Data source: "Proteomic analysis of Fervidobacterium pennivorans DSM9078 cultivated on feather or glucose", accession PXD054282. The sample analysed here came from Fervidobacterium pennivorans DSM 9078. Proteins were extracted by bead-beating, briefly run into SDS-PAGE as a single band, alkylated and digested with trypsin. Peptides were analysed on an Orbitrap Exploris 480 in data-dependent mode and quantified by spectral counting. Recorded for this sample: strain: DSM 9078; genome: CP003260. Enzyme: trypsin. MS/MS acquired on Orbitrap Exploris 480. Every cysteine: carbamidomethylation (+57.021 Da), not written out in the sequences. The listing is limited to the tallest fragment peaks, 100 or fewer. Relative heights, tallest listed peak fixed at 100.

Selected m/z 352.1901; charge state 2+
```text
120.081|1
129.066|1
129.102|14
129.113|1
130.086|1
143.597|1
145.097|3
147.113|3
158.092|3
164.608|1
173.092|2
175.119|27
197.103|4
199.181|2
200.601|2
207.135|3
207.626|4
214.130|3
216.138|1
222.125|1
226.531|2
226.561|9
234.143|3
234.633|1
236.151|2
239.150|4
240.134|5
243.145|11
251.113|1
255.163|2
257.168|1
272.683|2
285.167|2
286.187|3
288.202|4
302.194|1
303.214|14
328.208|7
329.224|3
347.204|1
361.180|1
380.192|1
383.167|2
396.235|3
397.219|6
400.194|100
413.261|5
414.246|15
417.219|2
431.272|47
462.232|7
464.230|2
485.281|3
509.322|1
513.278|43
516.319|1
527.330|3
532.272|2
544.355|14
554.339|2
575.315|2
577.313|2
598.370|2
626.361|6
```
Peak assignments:
m/z 175.119: y1 +R
m/z 361.180: y3 +GE
m/z 462.232: y4 +T
m/z 575.315: y5 +I
m/z 129.066: b2 +GA
m/z 158.092: y1-NH3
m/z 129.113: Imm-R
Proposed peptide: GAITGER
Certainty: 40%
Neutral mass: 702.366 Da